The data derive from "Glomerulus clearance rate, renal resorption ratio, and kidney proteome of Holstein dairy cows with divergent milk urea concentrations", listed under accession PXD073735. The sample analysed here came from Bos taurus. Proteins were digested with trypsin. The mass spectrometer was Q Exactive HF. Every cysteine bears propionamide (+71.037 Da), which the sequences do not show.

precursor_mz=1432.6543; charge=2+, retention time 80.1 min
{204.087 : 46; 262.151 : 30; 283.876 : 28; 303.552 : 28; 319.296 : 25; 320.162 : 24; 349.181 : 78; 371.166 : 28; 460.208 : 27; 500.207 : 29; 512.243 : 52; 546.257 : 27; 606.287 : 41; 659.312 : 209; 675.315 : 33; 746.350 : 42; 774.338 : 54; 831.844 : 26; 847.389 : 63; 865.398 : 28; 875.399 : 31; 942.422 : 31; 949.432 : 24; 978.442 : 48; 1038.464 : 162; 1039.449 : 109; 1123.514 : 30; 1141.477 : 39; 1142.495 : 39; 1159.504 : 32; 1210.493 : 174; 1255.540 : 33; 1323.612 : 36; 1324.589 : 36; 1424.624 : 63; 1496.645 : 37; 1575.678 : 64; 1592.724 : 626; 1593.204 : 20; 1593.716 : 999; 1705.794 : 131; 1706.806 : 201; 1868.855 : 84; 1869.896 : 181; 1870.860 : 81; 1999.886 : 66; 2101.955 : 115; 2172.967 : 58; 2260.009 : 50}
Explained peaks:
262.151  y2
320.162  b3
349.181  y3
512.243  y4
606.287  b6
659.312  y5
675.315  b7-H2O
746.350  b8-H2O
774.338  y6
847.389  b9-H2O
865.398  b9
875.399  y7
978.442  b10-H2O
1038.464  y8
1141.477  b11-H2O
1142.495  b11-NH3
1159.504  b11
1210.493  y10
1323.612  y24++
1424.624  y12
1575.678  y14-NH3
1592.724  y14
1593.716  y14 13C
1705.794  y15
1706.806  y15 13C
1868.855  y16
1999.886  y17
Possible peptides:
1. AFTSQASATMYLPATIGDYTDFYSSR (99%)
Formula: C128H186N30O43S; Explained intensity: 76%; Backbone bonds with an ion: 16 of 25; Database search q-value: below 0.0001; Measured neutral mass: 2863.294 Da